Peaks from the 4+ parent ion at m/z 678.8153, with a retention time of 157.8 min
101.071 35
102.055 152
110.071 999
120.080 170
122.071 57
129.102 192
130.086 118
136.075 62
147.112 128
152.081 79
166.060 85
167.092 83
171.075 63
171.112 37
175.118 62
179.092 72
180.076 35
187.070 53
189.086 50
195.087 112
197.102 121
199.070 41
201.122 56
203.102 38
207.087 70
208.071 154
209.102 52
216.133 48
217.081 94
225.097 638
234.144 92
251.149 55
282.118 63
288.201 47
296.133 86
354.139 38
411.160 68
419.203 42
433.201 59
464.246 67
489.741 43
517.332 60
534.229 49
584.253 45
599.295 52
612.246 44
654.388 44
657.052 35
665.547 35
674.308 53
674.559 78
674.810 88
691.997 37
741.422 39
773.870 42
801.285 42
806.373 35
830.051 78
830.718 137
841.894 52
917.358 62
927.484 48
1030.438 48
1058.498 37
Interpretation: SHADTEFEIHSEVSTDGESHGLLSK, probability 0.99
PTMs: none; Molecular formula: C114H174N32O45; Calculated monoisotopic mass: 2711.2311 Da; Precursor mass error: +0.4 ppm; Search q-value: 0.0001; From protein: Bm5037 (Bm5037, A0A0H5SSD3); Position in protein: 152-176; Measured neutral mass: 2711.232 Da
Identified fragments: 102.055 (imm E), 110.071 (imm H), 120.080 (imm F), 129.102 (y1-H2O), 130.086 (y1-NH3), 147.112 (y1), 167.092 (internal-HG-CO), 171.075 (internal-ST-H2O), 171.112 (internal-GL), 187.070 (internal-AD), 189.086 (internal-ST), 195.087 (internal-HG), 197.102 (a2), 199.070 (internal-DT-H2O), 201.122 (internal-LS), 207.087 (b2-H2O), 209.102 (internal-HA), 216.133 (y2-H2O), 217.081 (internal-DT), 225.097 (b2), 234.144 (y2), 251.149 (internal-IH), 282.118 (internal-SHG), 296.133 (b3), 354.139 (internal-HSE), 411.160 (b4), 464.246 (y9++), 517.332 (y5), 584.253 (b10++), 599.295 (y17+++), 654.388 (y6), 657.052 (y24++++), 674.308 (parent-H2O++++), 674.559 (parent-NH3++++), 674.810 (parent-NH3++++ isotope), 741.422 (y7), 806.373 (y22+++), 830.051 (y23+++), 841.894 (y16++), 917.358 (b8), 927.484 (y9), 1030.438 (b9)

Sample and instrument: The biological source of the sample is Brugia malayi. The proteins had been digested by trypsin. Measured on Q Exactive.